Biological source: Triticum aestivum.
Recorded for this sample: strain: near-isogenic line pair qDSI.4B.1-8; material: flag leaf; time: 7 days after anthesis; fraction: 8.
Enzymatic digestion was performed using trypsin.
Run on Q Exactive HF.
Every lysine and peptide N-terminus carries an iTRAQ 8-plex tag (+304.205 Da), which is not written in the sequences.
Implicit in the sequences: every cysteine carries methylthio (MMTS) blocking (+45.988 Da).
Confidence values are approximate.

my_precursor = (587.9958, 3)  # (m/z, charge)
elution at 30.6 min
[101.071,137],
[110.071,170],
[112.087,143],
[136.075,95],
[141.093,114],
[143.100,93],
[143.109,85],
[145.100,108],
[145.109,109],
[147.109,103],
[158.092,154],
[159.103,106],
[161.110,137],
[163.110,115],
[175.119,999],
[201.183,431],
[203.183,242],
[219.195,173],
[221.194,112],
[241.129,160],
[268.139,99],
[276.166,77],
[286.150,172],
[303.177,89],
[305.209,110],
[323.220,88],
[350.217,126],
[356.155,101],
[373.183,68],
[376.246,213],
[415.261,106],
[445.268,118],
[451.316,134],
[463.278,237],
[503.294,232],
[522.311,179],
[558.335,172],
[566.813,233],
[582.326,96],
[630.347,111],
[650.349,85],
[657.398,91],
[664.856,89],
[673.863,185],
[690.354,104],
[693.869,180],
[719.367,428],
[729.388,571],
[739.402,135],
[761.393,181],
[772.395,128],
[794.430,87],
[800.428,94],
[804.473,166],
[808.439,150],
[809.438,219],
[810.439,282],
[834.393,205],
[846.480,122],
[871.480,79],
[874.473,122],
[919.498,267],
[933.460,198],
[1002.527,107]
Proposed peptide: ASPLRVDSESLQR
Confidence: 0.99
Precursor error: -1.8 ppm; Share of listed intensity explained: 42%; Backbone bonds with an ion: 9 of 12; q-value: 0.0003; Neutral mass: 1760.966 Da
Ions assigned: [(101.07, "imm. Q"), (112.09, "imm. R-NH3"), (158.09, "y1-NH3"), (175.12, "y1"), (286.15, "y2-NH3"), (303.18, "y2"), (305.21, "intact tag"), (376.25, "b1"), (415.26, "b5^2"), (445.27, "b2-H2O"), (463.28, "b2"), (503.29, "y4"), (522.31, "b7^2"), (582.33, "precursor-NH3^3"), (630.35, "b9^2"), (650.35, "y11^2"), (664.86, "b10-H2O^2"), (673.86, "b10^2"), (693.87, "y12^2"), (719.37, "y6"), (794.43, "b12^2"), (834.39, "y7"), (933.46, "y8")]